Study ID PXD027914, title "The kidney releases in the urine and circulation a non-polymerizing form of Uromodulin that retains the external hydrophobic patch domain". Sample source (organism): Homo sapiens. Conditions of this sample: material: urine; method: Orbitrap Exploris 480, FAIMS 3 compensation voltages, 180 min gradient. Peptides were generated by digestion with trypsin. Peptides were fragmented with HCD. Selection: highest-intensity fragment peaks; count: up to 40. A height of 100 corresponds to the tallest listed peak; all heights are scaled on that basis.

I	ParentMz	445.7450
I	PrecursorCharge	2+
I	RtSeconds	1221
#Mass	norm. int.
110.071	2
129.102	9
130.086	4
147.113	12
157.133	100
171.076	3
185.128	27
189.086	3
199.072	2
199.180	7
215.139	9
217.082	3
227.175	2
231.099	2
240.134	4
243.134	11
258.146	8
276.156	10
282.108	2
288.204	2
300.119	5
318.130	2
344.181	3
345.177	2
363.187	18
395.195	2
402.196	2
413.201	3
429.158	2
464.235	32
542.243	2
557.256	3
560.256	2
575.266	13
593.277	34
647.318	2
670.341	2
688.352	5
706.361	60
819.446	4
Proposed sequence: ALLETSEK [99%]
Modifications: none
Calculated monoisotopic mass: 889.4757 Da
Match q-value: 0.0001
From protein: Pro-epidermal growth factor (EGF, P01133)
Position in protein: 194-201
Protein's organism: Homo sapiens
Order not shown by the fragments: none
Explained peaks:
- y1 +K, 147.113
- y2 +E, 276.156
- y3 +S, 363.187
- y4 +T, 464.235
- y5 +E, 593.277
- y6 +L, 706.361
- y7 +L, 819.446
- b2 +AL, 185.128
- y1-H2O, 129.102
- y1-NH3, 130.086
- y2-H2O, 258.146
- y3-H2O, 345.177
- y5-H2O, 575.266
- y6-H2O, 688.352
- a2, 157.133
- int(TS-H2O), 171.076
- int(TS), 189.086
- int(SE-H2O), 199.072
- int(LL-CO), 199.180
- int(LE-CO), 215.139
- int(SE), 217.082
- int(LL), 227.175
- int(ET), 231.099
- int(LE), 243.134
- int(ETS-H2O), 300.119
- int(ETS), 318.130
- int(LET), 344.181